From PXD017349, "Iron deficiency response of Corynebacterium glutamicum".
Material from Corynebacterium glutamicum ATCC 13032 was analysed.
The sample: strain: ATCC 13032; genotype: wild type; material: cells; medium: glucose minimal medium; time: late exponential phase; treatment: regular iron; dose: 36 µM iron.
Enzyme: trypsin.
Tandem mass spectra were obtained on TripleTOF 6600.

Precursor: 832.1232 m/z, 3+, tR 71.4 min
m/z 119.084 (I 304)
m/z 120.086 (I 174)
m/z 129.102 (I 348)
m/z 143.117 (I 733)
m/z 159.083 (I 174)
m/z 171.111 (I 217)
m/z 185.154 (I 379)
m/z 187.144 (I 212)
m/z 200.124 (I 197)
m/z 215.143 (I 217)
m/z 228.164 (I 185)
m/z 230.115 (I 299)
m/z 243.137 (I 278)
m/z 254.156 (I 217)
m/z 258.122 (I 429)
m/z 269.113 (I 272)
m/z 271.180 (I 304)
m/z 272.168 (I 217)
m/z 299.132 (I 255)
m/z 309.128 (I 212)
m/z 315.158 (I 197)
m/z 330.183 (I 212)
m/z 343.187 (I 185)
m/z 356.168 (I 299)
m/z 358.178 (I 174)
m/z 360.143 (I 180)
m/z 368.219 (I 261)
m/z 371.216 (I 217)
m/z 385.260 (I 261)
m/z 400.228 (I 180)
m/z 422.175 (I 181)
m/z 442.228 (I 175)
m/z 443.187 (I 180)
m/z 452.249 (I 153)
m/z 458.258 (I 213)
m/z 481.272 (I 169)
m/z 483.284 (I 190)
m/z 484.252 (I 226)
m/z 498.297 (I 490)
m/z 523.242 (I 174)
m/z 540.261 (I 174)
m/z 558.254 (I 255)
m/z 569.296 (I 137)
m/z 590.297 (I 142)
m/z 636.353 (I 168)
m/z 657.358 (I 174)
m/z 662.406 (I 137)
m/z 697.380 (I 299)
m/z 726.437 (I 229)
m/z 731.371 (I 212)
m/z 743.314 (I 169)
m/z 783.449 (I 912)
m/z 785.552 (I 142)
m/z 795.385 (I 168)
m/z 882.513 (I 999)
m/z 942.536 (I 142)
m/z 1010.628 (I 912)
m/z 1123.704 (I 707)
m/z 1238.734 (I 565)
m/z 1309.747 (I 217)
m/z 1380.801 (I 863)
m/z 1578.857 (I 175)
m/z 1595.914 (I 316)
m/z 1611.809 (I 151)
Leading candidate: GLTQGTVIESGAAADIKVGNNLPLR
Posterior probability: 99%
Modifications: none
Precursor error: -2.9 ppm
Matched intensity: 47%
Cleavages seen: 13 of 24
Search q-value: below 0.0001
Taxon: Corynebacterium glutamicum
Measured neutral mass: 2493.348 Da
Ions assigned: y3+ +PLR = 385.260, y6+ +NNL = 726.437, y7+ +G = 783.449, y8+ +V = 882.513, y9+ +K = 1010.628, y10+ +I = 1123.704, y11+ +D = 1238.734, y12+ +A = 1309.747, y13+ +A = 1380.801, y16+ +SGA = 1595.914, b2+ +GL = 171.111, b4+ +TQ = 400.228, b7+ +GTV = 657.358, y2-NH3+ = 271.180, y16-NH3+ = 1578.857, b3-H2O+ = 254.156, a2+ = 143.117, int TQ = 230.115, int IE = 243.137